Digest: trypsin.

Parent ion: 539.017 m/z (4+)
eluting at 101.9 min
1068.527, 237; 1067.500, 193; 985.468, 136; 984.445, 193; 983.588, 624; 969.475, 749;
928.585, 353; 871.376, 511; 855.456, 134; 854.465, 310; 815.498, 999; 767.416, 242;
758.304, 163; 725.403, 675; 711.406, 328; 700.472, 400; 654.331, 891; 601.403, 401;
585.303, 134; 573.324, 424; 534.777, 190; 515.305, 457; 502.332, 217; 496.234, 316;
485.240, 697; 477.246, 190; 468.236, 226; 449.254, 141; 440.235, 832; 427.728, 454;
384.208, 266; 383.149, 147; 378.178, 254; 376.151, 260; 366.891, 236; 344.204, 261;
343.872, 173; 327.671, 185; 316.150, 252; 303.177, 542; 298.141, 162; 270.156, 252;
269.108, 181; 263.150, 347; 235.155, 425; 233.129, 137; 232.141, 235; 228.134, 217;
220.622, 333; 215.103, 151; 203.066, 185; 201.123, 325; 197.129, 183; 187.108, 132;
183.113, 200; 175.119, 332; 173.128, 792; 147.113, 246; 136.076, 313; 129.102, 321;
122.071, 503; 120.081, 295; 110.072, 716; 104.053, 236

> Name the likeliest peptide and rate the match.
LNMHPYDLTVDSLDVHAGR (0.99)

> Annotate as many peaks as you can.
y1+	175.119
y2+	232.141
y3+	303.177
y4+	440.235
y4++	220.622
y5++	270.156
y6+	654.331
y6++	327.671
y7+	767.416
y7++	384.208
y8++	427.728
y9+	969.475
y9++	485.240
y10++	534.777
y11++	585.303
b2+	228.134
b4+	496.234
b7+	871.376
b9-H2O+	1067.500
a4+	468.236
TV-CO internal	173.128
TV-H2O internal	183.113
VD-CO internal	187.108
TV internal	201.123
DS internal	203.066
VD internal	215.103
MH internal	269.108
TVD-H2O internal	298.141
TVD internal	316.150
PYD internal	376.151
NMH internal	383.149
immonium M	104.053
immonium H	110.072
immonium Y	136.076